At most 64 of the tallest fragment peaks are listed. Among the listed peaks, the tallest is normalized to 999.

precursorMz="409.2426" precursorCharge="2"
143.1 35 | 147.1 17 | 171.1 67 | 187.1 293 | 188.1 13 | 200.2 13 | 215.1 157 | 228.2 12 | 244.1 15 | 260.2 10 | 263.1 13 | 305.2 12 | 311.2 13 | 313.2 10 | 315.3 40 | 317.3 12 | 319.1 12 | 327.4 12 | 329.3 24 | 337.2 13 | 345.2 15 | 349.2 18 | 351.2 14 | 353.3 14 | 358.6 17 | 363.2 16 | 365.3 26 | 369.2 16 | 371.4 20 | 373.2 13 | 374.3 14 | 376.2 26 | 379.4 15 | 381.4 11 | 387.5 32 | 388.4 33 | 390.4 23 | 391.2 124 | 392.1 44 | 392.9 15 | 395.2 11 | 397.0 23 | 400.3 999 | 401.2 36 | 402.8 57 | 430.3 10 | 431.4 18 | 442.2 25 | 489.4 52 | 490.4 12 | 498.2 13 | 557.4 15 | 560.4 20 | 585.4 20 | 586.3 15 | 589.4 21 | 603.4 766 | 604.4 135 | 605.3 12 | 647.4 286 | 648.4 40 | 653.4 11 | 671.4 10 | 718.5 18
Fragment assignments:
| m/z | ion |
|---|---|
| 376.2 | y4 |
| 489.4 | y5 +L |
| 560.4 | y6 +A |
| 647.4 | y7 +S |
| 171.1 | b2 +VA |
| 329.3 | b4 +SA |
| 442.2 | b5 +L |
| 143.1 | a2 |
| 400.3 | parent-H2O++ |
| 490.4 | y5 isotope |
| 648.4 | y7 isotope |
Top hit: VASALASAK, 0.99
Mods: none | Calculated monoisotopic mass: 816.4705 Da | Explained intensity: 40% | Precursor neutral mass: 816.471 Da

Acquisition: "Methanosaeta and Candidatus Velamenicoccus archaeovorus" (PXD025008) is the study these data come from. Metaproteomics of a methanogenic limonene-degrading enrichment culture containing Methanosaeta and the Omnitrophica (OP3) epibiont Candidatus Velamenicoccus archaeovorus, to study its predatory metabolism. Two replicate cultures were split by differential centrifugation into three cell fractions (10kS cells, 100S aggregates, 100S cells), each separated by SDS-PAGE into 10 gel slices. Sample conditions: run type: fraction series; organism: Methanosaeta and Candidatus Velamenicoccus archaeovorus (enrichment culture); material: cells; medium: methanogenic medium with limonene as carbon source; fraction: gel slice 01. Proteolytic enzyme: trypsin. Fragment spectra were generated by CID and measured on LTQ Orbitrap Velos. MS2 resolution: low (0.5 m/z tolerance).